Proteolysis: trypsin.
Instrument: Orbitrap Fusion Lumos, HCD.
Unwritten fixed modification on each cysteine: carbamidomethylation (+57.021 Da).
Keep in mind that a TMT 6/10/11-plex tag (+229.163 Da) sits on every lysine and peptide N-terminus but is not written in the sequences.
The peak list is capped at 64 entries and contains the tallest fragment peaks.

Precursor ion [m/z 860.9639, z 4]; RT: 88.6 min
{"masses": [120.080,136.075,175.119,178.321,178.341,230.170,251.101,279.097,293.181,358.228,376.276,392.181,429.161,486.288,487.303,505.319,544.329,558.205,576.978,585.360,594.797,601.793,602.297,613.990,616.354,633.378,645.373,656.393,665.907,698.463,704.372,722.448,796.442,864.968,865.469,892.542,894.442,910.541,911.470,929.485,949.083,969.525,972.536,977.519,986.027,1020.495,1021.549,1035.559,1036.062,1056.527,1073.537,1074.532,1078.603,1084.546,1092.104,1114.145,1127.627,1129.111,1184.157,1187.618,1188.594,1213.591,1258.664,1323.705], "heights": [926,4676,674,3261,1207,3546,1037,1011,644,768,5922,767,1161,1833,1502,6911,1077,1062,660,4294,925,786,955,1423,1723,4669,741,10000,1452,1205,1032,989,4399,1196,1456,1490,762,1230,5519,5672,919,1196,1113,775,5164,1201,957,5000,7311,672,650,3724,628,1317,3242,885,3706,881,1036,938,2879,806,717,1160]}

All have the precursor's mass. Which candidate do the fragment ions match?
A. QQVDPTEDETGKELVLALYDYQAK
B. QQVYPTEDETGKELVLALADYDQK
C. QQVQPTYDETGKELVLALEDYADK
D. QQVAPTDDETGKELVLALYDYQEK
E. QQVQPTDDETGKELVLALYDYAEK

Which one? D, QQVAPTDDETGKELVLALYDYQEK. Matched fragment ions of the b and y series: 4 for A, 4 for B, 5 for C, 22 for D and 5 for E.

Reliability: almost certain, 99%
Interpreted peaks:
- 656.39: b4
- 1036.06: b15²⁺ M+1
- 505.32: y2
- 376.28: y1
- 929.49: b13²⁺
- 911.47: y5
- 986.03: b14²⁺
- 1035.56: b15²⁺
- 136.08: imm Y
- 633.38: y3
- 796.44: y4
- 585.36: b3
- 1074.53: y6
- 1127.63: b17²⁺
- 230.17: whole tag
- 1092.10: b16²⁺
- 486.29: b2
- 616.35: y3-NH3
- 487.30: y2-H2O
- 865.47: b12²⁺ M+1
- 1084.55: b8
- 864.97: b12²⁺
- 969.53: b7
- 429.16: int PTDD
- 544.33: int GKE
- 558.21: int PTDDE
- 251.10: int YD-CO
- 1184.16: b18²⁺
- 279.10: int YD
- 1187.62: y7
- 1213.59: b9
- 977.52: b14-NH3²⁺
- 358.23: b1
- 392.18: int LYD
- 894.44: y5-NH3
- 1258.66: y8
- 1056.53: y6-H2O